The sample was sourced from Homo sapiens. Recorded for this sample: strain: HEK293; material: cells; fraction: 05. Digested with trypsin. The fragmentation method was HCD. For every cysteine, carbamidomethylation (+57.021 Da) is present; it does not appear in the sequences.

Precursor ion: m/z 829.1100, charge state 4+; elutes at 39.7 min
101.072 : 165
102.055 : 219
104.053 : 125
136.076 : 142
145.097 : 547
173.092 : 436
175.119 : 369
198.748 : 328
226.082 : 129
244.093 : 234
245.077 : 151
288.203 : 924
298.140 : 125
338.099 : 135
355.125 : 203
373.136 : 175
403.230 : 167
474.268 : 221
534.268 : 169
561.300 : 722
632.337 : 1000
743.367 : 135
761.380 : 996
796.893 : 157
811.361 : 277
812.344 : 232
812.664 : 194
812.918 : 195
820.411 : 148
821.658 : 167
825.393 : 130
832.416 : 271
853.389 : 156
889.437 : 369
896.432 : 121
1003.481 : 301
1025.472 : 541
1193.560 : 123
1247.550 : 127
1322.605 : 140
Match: TAMSTPHVAEPAENEQ[+0.9840]DEQDENGAEASADLR (confidence 0.25); alternatively TAMSTPHVAEPAEN[+0.9840]EQDEQDENGAEASADLR (confidence 0.25); alternatively TAMSTPHVAEPAENEQDEQDENGAEASADLR isolated at M+1 (confidence 0.25); alternatively TAMSTPHVAEPAENEQDEQ[+0.9840]DENGAEASADLR (confidence 0.20)
From protein: Moesin (MSN, P26038); Organism: Homo sapiens
Annotation for the first candidate:
m/z 101.072: imm Q
m/z 102.055: imm E
m/z 104.053: imm M
m/z 145.097: a(2)+
m/z 173.092: b(2)+
m/z 175.119: y(1)+
m/z 226.082: EN-H2O internal
m/z 244.093: EN internal
m/z 245.077: Q[+0.9840]D internal
m/z 288.203: y(2)+
m/z 298.140: AEP internal
m/z 355.125: ENE-H2O internal
m/z 373.136: ENE internal
m/z 403.230: y(3)+
m/z 474.268: y(4)+
m/z 534.268: PHVAE internal
m/z 561.300: y(5)+
m/z 632.337: y(6)+
m/z 743.367: y(7)-H2O+
m/z 761.380: y(7)+
m/z 825.393: b(8)+
m/z 832.416: y(8)+
m/z 889.437: y(9)+
m/z 896.432: b(9)+
m/z 1003.481: y(10)+
m/z 1025.472: b(10)+
m/z 1193.560: b(12)+
m/z 1247.550: y(12)+
m/z 1322.605: b(13)+